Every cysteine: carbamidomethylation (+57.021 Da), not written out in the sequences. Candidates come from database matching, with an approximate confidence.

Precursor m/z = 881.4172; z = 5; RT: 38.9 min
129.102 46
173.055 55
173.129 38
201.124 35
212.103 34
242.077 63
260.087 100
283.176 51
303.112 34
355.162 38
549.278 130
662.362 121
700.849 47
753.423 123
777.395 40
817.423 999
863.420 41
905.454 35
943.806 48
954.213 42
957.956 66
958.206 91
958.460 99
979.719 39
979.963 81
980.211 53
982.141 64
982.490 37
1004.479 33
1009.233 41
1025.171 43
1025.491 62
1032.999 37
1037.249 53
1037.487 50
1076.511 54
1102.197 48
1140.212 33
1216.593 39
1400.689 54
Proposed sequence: N[+0.9840]GSLDSPGKQDTEEDEEEDEKDKGKLKPNLGNGADLPNYR
Certainty: high
Molecular formula: C182H288N52O75 | Monoisotopic mass: 4402.0321 Da | Precursor mass error: +4.0 ppm | Explained intensity: 29% | Cleavages seen: 11 of 39 | Organism: Homo sapiens | Observed mass: 4402.050 Da | Order taken from the database: N1-G2, L4-E13, E16-K27, P28-L30, G31-N32, G33-A34, P37-R40
Explained peaks: [(549.278, "y4"), (662.362, "y5"), (777.395, "y6"), (905.454, "y8"), (1076.511, "y10"), (1400.689, "y13"), (700.849, "y13(2+)"), (943.806, "y25(3+)"), (982.141, "y26(3+)"), (1025.171, "y27(3+)"), (173.055, "b2"), (260.087, "b3"), (242.077, "b3-H2O"), (355.162, "b4-H2O"), (283.176, "PGK internal")]

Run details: Material from Homo sapiens was analysed. Proteins were proteolysed with trypsin. Spectra were acquired by HCD fragmentation.